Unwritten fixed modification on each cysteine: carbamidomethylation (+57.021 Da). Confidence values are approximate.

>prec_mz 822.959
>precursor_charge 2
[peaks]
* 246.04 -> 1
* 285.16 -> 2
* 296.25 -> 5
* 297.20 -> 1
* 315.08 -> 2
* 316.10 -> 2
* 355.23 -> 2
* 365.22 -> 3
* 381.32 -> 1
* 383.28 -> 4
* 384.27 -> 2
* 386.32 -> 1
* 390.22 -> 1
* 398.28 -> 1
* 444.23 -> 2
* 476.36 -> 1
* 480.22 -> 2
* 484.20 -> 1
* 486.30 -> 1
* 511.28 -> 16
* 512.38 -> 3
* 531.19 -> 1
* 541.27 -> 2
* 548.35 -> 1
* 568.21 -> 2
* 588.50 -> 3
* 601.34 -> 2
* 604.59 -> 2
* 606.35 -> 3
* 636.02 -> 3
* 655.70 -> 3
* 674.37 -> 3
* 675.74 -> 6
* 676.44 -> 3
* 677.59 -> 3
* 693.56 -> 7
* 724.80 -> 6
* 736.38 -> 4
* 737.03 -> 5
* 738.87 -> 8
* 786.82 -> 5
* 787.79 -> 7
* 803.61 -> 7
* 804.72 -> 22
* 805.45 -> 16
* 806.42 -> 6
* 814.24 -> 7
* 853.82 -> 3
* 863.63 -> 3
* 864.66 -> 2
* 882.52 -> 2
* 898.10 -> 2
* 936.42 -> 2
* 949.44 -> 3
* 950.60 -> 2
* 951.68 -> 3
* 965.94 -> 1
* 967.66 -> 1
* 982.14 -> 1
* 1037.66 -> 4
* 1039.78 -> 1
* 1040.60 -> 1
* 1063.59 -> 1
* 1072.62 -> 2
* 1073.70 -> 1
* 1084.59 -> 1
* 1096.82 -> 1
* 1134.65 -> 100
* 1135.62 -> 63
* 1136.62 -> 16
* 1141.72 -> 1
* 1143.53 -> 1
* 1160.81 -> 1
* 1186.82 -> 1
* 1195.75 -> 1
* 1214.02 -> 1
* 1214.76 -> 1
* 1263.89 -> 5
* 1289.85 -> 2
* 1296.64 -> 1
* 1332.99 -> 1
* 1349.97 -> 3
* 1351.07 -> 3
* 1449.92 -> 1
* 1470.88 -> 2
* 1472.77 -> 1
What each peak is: 296.25: b3, 365.22: b4-H2O, 383.28: b4, 511.28: b5, 512.38: b5 iso1, 588.50: y5-H2O, 606.35: y5, 676.44: y6-NH3, 677.59: b7-H2O, 693.56: y6, 863.63: y8, 864.66: y8 iso1, 1037.66: y10, 1134.65: y11, 1135.62: y11 iso1
Proposed sequence: PVVSKPSSGLSFGNIR
Reliability: near certain
Modifications: none; Elemental formula: C73H121N21O22; Share of listed intensity explained: 51%; Bond coverage: 7 of 15; Observed mass: 1643.903 Da; Residues the ladder does not order: P1-V3, G9-L10, F12-R16

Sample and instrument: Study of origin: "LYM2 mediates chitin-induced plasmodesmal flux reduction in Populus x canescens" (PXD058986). The biological source of the sample is Populus tremula x Populus alba. The study asks whether poplar LYM2 paralogs and PcLYM2-2 splice variants are made as proteins and bind chitin. Leaf protein extracts of soil-grown grey poplar were enriched on chitin magnetic beads, and the pull-downs were separated by SDS-PAGE, digested in-gel and analysed by LC-MS/MS; there is no control group. Recorded for this sample: strain: INRA 717-1B4; material: leaf; extract: chitin bead affinity pull-down, SDS-PAGE gel slice in-gel tryptic digest. Proteolysis was carried out with trypsin. Measured on LTQ Orbitrap Velos. Fragment masses are of low resolution, good to about 0.5 m/z.